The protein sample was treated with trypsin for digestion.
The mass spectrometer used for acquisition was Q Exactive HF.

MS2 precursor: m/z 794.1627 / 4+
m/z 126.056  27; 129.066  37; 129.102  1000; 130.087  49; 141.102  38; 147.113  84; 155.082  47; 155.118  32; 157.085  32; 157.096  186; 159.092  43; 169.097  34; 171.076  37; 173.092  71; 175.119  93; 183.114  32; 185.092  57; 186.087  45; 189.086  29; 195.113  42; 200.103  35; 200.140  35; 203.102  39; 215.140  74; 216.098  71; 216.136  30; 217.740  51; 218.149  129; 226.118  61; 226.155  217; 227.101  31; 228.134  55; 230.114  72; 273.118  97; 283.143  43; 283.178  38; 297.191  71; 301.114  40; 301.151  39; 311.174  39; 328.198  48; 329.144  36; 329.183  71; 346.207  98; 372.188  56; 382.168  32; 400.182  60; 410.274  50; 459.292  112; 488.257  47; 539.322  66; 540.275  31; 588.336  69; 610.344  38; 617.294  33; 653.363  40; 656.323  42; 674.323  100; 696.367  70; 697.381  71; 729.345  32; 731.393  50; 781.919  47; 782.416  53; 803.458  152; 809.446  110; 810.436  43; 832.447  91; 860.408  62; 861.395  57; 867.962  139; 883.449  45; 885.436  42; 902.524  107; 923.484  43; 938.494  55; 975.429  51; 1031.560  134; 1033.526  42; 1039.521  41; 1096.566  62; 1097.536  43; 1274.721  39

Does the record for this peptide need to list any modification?
No.

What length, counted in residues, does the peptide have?
Residue count: 31.

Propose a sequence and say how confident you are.
#1 GVGDAPKAIETGNTQATTSTNKEVSKEIQAK, 99%

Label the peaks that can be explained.
129.10 is a2, 130.09 is y1-NH3, 141.10 is int(AP-CO), 147.11 is y1, 155.08 is int(AT-H2O), 157.10 is b2, 169.10 is int(AP), 171.08 is int(TS-H2O), 173.09 is int(AT), 185.09 is int(TT-H2O), 189.09 is int(TS), 200.10 is int(QA), 200.14 is y2-H2O, 203.10 is int(TT), 216.10 is int(NT), 218.15 is y2, 226.16 is int(PK), 230.11 is int(TQ), 273.12 is int(TGN), 297.19 is int(APK), 301.15 is a4, 328.20 is y3-H2O, 329.14 is b4, 329.18 is y3-NH3, 346.21 is y3, 372.19 is a5, 382.17 is b5-H2O, 400.18 is b5, 410.27 is int(PKAI), 459.29 is y4, 540.28 is b12-NH3++, 588.34 is y5, 656.32 is b14++, 696.37 is b8, 731.39 is y13++, 781.92 is y14++, 782.42 is y14++ isotope, 803.46 is y7, 809.45 is b9, 832.45 is y15++, 867.96 is y16++, 902.52 is y8, 923.48 is y17-NH3++, 938.49 is b10, 1031.56 is y9, 1039.52 is b11, 1096.57 is b12

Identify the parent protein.
Pescadillo homolog (NOP7, A0AAN4PJU2, Aspergillus lentulus), residues 270 to 300.